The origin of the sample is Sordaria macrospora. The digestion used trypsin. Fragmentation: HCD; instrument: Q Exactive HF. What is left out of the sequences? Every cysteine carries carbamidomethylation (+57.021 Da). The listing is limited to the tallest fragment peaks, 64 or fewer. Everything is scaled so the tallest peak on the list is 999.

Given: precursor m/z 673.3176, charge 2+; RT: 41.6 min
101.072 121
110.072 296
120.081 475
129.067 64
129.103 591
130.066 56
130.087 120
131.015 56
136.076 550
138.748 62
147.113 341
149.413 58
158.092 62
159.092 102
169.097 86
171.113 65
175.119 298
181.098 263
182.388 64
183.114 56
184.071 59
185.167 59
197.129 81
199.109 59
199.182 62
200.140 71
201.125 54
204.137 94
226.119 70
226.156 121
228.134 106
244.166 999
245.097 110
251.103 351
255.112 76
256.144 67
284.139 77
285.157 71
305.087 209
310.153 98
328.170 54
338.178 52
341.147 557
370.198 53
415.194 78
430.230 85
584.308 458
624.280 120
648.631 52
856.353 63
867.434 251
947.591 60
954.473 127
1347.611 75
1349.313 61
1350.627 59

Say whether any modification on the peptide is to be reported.
Yes. What should be reported: oxidation on M1.

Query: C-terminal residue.
Lysine (K).

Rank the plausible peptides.
M(ox)PFSPWPQDPK (very strong, 99%)

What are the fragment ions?
101.072  imm(Q)
120.081  imm(F)
129.103  y1-H2O
130.087  y1-NH3
147.113  y1
159.092  imm(W)
181.098  b2-CH4SO
226.156  y2-H2O
244.166  y2
245.097  b2
284.139  y5-NH3 2+
328.170  b3-CH4SO
341.147  int(PQD)
584.308  y5
624.280  int(PWPQD)
867.434  y7
954.473  y8

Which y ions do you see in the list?
y1, y2, y5, y7 and y8.

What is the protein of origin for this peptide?
Methyltransferase (SMACR_02092, A0A8S8ZKD6), residues 324 to 334.

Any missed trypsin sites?
Count: 0.